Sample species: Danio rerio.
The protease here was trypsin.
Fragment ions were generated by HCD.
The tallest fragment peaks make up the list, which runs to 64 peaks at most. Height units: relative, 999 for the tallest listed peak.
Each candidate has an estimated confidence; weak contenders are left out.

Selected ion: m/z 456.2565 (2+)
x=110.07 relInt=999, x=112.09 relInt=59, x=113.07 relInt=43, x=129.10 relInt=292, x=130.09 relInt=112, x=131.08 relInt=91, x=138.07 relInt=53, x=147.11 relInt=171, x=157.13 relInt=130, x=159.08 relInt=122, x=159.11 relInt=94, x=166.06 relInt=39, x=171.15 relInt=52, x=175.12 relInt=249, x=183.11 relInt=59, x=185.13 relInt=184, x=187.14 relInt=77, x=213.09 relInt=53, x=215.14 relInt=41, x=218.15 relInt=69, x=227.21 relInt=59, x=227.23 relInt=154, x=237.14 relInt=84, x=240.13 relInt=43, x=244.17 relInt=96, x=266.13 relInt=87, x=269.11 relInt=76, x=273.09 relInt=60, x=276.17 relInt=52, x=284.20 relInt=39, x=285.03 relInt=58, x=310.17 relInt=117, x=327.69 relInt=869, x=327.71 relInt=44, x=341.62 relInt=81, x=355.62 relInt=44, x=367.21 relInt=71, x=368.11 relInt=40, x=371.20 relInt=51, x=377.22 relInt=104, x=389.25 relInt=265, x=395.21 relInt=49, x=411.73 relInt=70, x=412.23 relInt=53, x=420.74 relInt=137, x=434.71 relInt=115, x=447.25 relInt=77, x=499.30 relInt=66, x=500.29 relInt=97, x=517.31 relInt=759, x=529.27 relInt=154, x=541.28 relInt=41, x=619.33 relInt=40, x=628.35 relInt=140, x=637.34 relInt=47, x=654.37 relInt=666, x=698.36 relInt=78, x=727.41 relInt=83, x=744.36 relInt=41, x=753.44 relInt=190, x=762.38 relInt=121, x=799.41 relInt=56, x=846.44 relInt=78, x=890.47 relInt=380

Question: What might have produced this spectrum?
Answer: ASVHQLTR (firm)

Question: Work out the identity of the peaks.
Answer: 175.12 (y1); 276.17 (y2); 389.25 (y3); 517.31 (y4); 654.37 (y5); 327.69 (y5++); 753.44 (y6); 377.22 (y6++); 420.74 (y7++); 159.08 (b2); 395.21 (b4); 499.30 (y4-H2O); 500.29 (y4-NH3); 637.34 (y5-NH3); 411.73 (y7-H2O++); 412.23 (y7-NH3++); 240.13 (b3-H2O); 619.33 (b6-NH3); 131.08 (a2); 367.21 (a4); 447.25 (prec-H2O++); 187.14 (int(LT-CO)); 215.14 (int(LT)); 237.14 (int(VH)); 266.13 (int(HQ)); 110.07 (immonium H); 112.09 (immonium R-NH3)

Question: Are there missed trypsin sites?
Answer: Missed sites: 0.

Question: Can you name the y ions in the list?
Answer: y1, y2, y3, y4, y5, y6 and y7.

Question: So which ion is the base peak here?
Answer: Ion immonium H is the peak at m/z 110.07: the immonium ion of histidine.

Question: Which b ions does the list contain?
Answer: b2 and b4.